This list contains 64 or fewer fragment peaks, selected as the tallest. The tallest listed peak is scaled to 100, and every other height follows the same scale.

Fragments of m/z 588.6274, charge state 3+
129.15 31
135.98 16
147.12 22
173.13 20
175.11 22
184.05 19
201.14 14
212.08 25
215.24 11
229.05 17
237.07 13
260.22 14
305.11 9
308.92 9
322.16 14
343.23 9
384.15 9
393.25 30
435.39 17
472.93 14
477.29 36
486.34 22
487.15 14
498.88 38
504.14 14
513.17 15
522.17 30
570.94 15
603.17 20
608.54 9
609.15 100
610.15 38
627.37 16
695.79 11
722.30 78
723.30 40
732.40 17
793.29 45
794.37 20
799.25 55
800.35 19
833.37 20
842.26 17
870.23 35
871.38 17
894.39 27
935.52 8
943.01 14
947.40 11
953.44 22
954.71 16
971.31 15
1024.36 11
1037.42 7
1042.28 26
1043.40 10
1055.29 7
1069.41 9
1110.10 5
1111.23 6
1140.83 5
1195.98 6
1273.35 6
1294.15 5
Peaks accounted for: 175.11 y1 +R, 322.16 y2 +F, 393.25 y3 +A, 522.17 y4 +E, 609.15 y5 +S, 722.30 y6 +L, 793.29 y7 +A, 894.39 y8 +T, 135.98 b2^2+ +NR, 384.15 b3 +L, 513.17 b4 +E, 627.37 b5 +N, 799.25 b7 +DG, 870.23 b8 +A, 971.31 b9 +T, 486.34 b9^2+, 1042.28 b10 +A, 504.14 y4-H2O, 947.40 y9-H2O, 477.29 b9-H2O^2+, 1024.36 b10-H2O, 305.11 y2-NH3 or y5^2+, 610.15 y5 isotope, 723.30 y6 isotope, 794.37 y7 isotope, 800.35 b7 isotope, 871.38 b8 isotope, 1043.40 b10 isotope
Rank 1: NRLENDGATALSEAFR [firm, 99%]
PTMs: none
Elemental formula: C73H118N24O27
Monoisotopic mass: 1762.8598 Da
Bonds covered: 13 of 15

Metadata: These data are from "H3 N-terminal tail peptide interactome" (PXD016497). The biological source of the sample is Xenopus laevis. Conditions of this sample: material: egg extract; extract: biotinylated H3.3 N-terminal tail peptide pull-down, streptavidin beads. enzyme=trypsin. The instrument in this experiment was Orbitrap Fusion; ions were fragmented by HCD. The fragment scans are low resolution (about ±0.5 m/z).